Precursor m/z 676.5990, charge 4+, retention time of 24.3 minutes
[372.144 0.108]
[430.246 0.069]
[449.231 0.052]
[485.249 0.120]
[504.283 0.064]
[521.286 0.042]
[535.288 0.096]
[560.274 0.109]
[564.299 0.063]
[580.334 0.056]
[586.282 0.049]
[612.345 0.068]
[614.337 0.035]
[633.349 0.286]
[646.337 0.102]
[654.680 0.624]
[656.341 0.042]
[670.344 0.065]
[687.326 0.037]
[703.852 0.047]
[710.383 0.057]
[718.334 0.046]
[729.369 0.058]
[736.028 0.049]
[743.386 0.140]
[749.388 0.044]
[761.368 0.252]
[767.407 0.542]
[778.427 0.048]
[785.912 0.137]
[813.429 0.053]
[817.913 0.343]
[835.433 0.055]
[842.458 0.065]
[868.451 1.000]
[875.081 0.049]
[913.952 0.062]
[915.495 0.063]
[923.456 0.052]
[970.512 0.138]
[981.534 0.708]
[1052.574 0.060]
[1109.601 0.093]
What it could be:
1. SNKHLYVQVIDDTKM[+15.9949]HTLASASTK | 0.90
Modifications: oxidation on M15
Molecular formula: C116H191N33O39S
Calculated monoisotopic mass: 2702.3698 Da
Precursor mass error: -1.1 ppm
Share of listed intensity explained: 27%
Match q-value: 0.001
Residues the ladder does not order: S1-Y6, T13-M15, T17-L18, A19-K24
Fragment assignments:
449.231,b4-H2O
504.283,int(LYVQ)
535.288,b9++
564.299,y6
614.337,y12-CH4SO++
646.337,y12++
703.852,y13++
729.369,y14-CH4SO++
743.386,b6
761.368,y14++
778.427,y8
785.912,y15-CH4SO++
817.913,y15++
842.458,b7
915.495,y9
970.512,b8

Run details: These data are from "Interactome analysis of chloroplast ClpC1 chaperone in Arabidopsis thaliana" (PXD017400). This sample is of Arabidopsis thaliana origin. Strep-Tactin XT affinity purification, SDS-PAGE, 6 gel slices per lane, in-gel trypsin digestion, nanoLC C18 100 min gradient, Q Exactive data-dependent MS/MS. Experimental condition: material: rosette leaf, StrepTactin affinity eluate. Cleaved with trypsin. Data acquired on Q Exactive.